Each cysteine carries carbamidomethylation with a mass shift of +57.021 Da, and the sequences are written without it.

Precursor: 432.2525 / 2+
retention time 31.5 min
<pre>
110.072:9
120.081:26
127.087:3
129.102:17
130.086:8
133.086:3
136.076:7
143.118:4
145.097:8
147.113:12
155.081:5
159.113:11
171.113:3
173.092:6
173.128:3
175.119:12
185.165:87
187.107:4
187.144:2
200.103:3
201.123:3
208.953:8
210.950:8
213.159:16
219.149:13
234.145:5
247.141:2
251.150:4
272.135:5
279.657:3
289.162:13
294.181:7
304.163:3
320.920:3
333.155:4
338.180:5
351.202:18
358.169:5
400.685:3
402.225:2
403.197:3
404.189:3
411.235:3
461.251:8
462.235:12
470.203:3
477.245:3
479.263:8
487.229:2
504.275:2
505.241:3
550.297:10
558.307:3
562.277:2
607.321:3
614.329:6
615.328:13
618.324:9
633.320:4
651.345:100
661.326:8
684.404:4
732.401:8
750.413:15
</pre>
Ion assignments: y1 +K at 147.113 | y2 +F at 294.181 | y3 +G at 351.202 | y4 +Q at 479.263 | y5 +A at 550.297 | y6 +T at 651.345 | y7 +V at 750.413 | b2 +IV at 213.159 | y1-H2O at 129.102 | y1-NH3 at 130.086 | y4-H2O at 461.251 | y4-NH3 at 462.235 | y7-H2O at 732.401 | a2 at 185.165 | internal TA-CO at 145.097 | internal TA-H2O at 155.081 | internal TA at 173.092 | internal VT-CO at 173.128 | internal AQ at 200.103 | internal VT at 201.123 | internal QGF at 333.155 | internal TAQG at 358.169 | internal AQGF at 404.189 | immonium F at 120.081
Assignment: IVTAQGFK 99%
Modified residues: none
Formula: C40H66N10O11
Mass error: -0.9 ppm
Cleavages seen: 7 of 7
Taxon: Homo sapiens
Observed mass: 862.490 Da

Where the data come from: In terms of species, the sample is from Homo sapiens. Acquired with HCD fragmentation.